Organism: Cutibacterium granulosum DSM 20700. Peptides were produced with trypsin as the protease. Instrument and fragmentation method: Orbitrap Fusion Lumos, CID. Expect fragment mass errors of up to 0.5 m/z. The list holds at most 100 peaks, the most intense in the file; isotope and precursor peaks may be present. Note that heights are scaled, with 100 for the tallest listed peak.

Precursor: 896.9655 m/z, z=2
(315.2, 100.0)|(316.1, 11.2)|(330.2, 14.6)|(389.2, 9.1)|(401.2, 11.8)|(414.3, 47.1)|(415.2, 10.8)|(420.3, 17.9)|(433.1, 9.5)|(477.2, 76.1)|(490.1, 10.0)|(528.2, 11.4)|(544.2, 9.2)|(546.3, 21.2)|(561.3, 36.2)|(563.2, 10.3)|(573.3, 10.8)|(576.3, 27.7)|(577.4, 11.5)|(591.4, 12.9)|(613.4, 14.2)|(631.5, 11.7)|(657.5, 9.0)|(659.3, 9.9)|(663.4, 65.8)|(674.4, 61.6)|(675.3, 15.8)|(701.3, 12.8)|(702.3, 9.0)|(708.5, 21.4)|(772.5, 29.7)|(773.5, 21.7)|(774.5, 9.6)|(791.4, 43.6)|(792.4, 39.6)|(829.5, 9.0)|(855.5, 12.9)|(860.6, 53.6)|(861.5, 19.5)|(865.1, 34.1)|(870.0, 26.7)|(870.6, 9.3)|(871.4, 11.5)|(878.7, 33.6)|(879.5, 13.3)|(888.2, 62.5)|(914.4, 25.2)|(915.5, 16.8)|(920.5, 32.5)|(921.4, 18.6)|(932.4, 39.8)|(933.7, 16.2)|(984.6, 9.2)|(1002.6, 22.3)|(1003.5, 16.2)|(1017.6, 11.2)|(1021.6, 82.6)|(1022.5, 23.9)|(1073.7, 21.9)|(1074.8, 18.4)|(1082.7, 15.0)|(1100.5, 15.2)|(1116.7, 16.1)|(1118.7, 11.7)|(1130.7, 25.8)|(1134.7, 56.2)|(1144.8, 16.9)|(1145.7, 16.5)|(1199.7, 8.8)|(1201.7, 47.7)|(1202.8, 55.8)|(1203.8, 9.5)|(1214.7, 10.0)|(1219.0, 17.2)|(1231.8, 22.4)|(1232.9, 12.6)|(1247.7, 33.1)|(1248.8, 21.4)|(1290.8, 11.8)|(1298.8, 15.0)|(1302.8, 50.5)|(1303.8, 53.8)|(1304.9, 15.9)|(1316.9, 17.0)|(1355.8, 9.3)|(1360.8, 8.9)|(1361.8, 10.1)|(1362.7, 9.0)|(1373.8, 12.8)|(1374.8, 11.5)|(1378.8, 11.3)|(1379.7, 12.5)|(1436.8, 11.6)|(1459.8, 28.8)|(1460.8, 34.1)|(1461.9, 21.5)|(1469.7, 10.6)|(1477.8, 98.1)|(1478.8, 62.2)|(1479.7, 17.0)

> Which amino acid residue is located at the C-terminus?
Arginine (R).

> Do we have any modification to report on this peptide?
Yes, namely oxidation on M3.

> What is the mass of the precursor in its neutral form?
The m/z less the proton mass (1.00728), all multiplied by 2, is 1791.916 Da.

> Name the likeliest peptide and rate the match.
{"IGM[+15.9949]LDLLTEQSVGSGTR": "90%"}

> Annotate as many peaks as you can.
420.3 [y4], 477.2 [y5 +G], 576.3 [y6 +V], 663.4 [y7 +S], 791.4 [y8 +Q], 920.5 [y9 +E], 1021.6 [y10 +T], 1134.7 [y11 +L], 1247.7 [y12 +L], 546.3 [b5], 659.3 [b6 +L], 772.5 [b7 +L], 1002.6 [b9 +TE], 1130.7 [b10 +Q], 1316.9 [b12 +SV], 1373.8 [b13 +G], 1460.8 [b14 +S], 855.5 [b8-H2O], 984.6 [b9-H2O], 1199.7 [b11-H2O], 1298.8 [b12-H2O], 1355.8 [b13-H2O], 631.5 [a6], 888.2 [precursor-H2O++], 577.4 [y6 isotope], 921.4 [y9 isotope], 1022.5 [y10 isotope], 1248.8 [y12 isotope], 1374.8 [b13 isotope], 1461.9 [b14 isotope]